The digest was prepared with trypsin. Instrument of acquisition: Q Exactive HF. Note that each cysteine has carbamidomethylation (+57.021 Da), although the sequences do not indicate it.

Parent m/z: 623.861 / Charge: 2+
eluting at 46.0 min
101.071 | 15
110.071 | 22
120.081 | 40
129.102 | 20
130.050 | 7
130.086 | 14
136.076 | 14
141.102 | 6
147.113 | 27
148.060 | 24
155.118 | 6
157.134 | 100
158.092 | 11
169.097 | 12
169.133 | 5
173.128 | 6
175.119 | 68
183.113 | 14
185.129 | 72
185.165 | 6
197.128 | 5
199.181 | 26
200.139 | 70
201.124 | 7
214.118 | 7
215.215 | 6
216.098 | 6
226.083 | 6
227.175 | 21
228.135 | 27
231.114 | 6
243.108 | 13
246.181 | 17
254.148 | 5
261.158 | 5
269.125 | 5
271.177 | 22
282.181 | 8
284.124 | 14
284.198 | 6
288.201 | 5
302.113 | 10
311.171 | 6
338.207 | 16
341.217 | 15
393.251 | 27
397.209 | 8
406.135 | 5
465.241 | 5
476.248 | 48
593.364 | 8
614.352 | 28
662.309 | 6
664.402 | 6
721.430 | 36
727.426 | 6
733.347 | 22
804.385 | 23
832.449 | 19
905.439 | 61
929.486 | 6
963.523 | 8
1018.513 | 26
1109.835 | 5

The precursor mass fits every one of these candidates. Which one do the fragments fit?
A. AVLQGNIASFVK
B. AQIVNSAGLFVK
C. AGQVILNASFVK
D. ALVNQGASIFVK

Option: D; peptide: ALVNQGASIFVK.

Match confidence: 0.99
Labelled peaks: 157.134 (a2), 185.129 (b2), 120.081 (immonium F), 721.430 (y7), 147.113 (y1), 393.251 (y3), 129.102 (y1-H2O), 246.181 (y2), 101.071 (immonium Q), 130.086 (y1-NH3), 963.523 (y9), 593.364 (y5), 664.402 (y6), 216.098 (internal-GAS), 284.198 (b3)